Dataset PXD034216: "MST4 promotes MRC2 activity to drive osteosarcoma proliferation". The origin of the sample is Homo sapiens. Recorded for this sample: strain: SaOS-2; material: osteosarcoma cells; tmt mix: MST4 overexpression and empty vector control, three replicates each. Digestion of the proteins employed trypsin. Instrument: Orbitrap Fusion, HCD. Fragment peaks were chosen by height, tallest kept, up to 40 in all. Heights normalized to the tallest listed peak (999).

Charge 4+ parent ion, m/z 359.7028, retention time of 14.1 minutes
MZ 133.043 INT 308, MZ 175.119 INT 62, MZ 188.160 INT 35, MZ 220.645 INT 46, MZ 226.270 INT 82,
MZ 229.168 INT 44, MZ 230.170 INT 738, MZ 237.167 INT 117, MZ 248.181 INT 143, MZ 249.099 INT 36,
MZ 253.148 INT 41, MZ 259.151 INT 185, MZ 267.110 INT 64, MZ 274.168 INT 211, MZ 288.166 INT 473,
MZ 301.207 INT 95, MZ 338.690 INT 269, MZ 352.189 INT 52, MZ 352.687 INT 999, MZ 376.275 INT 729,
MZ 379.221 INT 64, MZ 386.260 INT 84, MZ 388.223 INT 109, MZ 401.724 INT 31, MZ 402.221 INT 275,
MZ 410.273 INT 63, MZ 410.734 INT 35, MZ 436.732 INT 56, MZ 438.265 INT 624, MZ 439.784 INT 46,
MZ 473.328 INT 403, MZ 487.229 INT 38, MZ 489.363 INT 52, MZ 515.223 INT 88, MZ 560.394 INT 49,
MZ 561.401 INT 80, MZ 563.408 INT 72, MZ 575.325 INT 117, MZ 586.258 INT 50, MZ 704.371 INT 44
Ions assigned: 376.275 -> y1 +K(+229.16); 473.328 -> y2 +P; 237.167 -> y2++; 301.207 -> b1 +(+229.16)-A; 438.265 -> b2 +H; 575.325 -> b3 +H; 288.166 -> b3++; 704.371 -> b4 +E; 352.687 -> b4++; 402.221 -> b5++ +V; 410.273 -> a2; 249.099 -> internal-HE-H2O; 267.110 -> internal-HE; 133.043 -> immonium C(cam); 230.170 -> cleaved tag
Peptide candidates:
- (+229.16)-AHHEVC(+57.02)PK(+229.16), 0.99
Modifications: a TMT 6/10/11-plex tag on the N-terminus, carbamidomethylation on C6 and a TMT 6/10/11-plex tag on K8
Error: +0.9 ppm
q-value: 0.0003